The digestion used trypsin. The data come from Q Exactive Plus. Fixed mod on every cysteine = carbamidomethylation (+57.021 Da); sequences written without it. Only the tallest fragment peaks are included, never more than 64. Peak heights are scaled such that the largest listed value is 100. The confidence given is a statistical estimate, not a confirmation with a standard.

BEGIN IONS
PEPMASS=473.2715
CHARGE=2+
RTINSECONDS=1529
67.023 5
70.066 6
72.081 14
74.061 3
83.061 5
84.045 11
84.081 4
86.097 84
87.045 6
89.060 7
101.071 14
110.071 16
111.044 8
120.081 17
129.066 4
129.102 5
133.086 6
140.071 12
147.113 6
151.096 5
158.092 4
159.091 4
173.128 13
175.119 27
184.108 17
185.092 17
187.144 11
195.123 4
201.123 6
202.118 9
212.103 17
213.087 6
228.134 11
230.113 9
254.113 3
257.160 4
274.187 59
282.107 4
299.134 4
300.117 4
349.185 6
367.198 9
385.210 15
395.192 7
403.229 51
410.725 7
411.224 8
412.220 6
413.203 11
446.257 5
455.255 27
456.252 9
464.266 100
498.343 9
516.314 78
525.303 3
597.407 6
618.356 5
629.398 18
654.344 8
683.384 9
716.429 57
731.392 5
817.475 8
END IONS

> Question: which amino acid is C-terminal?
It is arginine (R).

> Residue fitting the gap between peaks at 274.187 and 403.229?
That is a gap of 129.042, so it matches glutamate (E) (residue mass 129.043).

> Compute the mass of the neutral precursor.
944.528 Da = 2 × (m/z − 1.00728).

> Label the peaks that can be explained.
175.119 [y1+], 274.187 [y2+], 403.229 [y3+], 516.314 [y4+], 629.398 [y5+], 716.429 [y6+], 817.475 [y7+], 230.113 [b2+], 158.092 [y1-NH3+], 257.160 [y2-NH3+], 212.103 [b2-H2O+], 213.087 [b2-NH3+], 299.134 [b3-H2O+], 300.117 [b3-NH3+], 412.220 [b4-H2O+], 413.203 [b4-NH3+], 525.303 [b5-H2O+], 654.344 [b6-H2O+], 101.071 [a1+], 202.118 [a2+], 464.266 [parent-H2O++], 173.128 [internal SL-CO], 201.123 [internal SL], 72.081 [V immonium], 74.061 [T immonium], 84.045 [E-H2O immonium], 86.097 [L/I immonium]

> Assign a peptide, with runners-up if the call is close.
QTSLLEVR - confident, 99%

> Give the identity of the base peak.
The ion at m/z 464.266 is parent-H2O++, corresponding to the whole peptide after loss of water.

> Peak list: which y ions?
y1, y2, y3, y4, y5, y6 and y7.

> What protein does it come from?
Uncharacterized protein (NEZAVI_LOCUS14726, A0A9P0MYA5), residues 193 to 200.

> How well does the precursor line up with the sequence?
The calculated m/z equals 473.2718; accordingly, the error equals -0.7 ppm.